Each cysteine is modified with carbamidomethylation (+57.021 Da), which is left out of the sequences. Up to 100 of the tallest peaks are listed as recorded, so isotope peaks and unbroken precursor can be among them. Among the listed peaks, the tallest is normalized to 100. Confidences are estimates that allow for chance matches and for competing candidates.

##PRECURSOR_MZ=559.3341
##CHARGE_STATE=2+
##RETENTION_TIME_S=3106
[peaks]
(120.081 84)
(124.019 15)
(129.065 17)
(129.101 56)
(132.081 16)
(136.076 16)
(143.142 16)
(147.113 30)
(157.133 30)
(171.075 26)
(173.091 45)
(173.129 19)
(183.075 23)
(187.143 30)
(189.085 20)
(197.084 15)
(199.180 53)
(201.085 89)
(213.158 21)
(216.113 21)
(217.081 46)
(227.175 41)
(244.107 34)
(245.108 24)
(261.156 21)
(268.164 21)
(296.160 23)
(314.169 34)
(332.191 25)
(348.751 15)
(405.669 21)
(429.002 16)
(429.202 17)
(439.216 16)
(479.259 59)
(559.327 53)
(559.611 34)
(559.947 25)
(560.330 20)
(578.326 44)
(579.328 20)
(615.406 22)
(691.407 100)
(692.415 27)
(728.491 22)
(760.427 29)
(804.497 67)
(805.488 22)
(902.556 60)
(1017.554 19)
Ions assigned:
| m/z | ion |
|---|---|
| 147.113 | y(1) +K |
| 261.156 | y(2) +N |
| 332.191 | y(3) +A |
| 479.259 | y(4) +F |
| 578.326 | y(5) +V |
| 691.407 | y(6) +L |
| 804.497 | y(7) +I |
| 201.085 | b(2) +EA |
| 314.169 | b(3) +I |
| 129.101 | y(1)-18 |
| 183.075 | b(2)-18 |
| 296.160 | b(3)-18 |
| 173.091 | a(2) |
| 199.180 | internal-II-28 |
| 213.158 | internal-LV |
| 227.175 | internal-II |
| 120.081 | imm. F |
| 579.328 | y(5) isotope |
| 692.415 | y(6) isotope |
Assignment: EAIILVFANK 0.99
Mods: none
Formula: C53H88N12O14
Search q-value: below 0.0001
From protein: ADP-ribosylation factor 6 (arf-6, Q9U2S4)
Neutral mass: 1116.654 Da
Order taken from the database: E1-A2

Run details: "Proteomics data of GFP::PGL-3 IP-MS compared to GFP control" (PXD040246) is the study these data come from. Organism of origin: Caenorhabditis elegans. Sample conditions: material: embryos; treatment: heat stress (26 °C); extract: GFP-Trap immunoprecipitation. Protease: trypsin. For these measurements the instrument was Orbitrap Exploris 480 and fragmentation was done by HCD.